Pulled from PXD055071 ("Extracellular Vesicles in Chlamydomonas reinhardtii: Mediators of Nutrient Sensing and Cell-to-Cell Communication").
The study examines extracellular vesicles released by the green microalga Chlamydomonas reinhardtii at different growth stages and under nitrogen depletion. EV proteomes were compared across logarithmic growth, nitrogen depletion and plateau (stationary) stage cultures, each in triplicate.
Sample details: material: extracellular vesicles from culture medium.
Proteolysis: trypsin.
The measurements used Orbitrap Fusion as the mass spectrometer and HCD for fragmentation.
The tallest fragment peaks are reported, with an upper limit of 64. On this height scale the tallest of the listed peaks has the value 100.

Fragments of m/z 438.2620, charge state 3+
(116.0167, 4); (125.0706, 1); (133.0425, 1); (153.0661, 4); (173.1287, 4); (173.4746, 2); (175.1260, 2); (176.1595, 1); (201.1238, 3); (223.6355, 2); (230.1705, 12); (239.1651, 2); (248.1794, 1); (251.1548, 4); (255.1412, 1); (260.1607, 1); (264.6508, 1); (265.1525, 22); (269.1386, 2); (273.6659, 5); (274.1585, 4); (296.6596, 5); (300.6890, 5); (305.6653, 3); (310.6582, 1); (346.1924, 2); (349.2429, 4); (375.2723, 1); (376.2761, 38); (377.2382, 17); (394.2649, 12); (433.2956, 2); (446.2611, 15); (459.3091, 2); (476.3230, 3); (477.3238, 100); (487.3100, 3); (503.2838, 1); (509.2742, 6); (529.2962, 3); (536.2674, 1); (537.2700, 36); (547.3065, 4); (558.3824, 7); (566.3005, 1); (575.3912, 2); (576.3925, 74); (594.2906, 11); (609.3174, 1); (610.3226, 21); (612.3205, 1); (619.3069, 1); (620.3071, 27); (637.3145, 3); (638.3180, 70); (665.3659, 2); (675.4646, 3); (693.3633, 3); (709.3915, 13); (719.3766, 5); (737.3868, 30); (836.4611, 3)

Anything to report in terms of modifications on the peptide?
Yes, it is modified: a TMT 6/10/11-plex tag on the N-terminus, carbamidomethylation on C2 and a TMT 6/10/11-plex tag on K7.

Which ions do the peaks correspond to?
376.2761: y1, 477.3238: y2, 239.1651: y2^2+, 576.3925: y3, 675.4646: y4, 377.2382: b1, 537.2700: b2, 638.3180: b3, 737.3868: b4, 836.4611: b5, 459.3091: y2-18, 558.3824: y3-18, 620.3071: b3-18, 719.3766: b4-18, 349.2429: a1, 509.2742: a2, 610.3226: a3, 709.3915: a4, 173.1287: int TV-28, 201.1238: int TV, 133.0425: Imm-C(cam), 230.1705: whole tag

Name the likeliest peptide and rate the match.
[TMT6plex]-FC[Carbamidomethyl]TVVTK[TMT6plex], confident, 99%

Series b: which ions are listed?
b1, b2, b3, b4 and b5.

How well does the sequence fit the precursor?
The theoretical m/z is 438.2615, which gives an error of +1.2 ppm.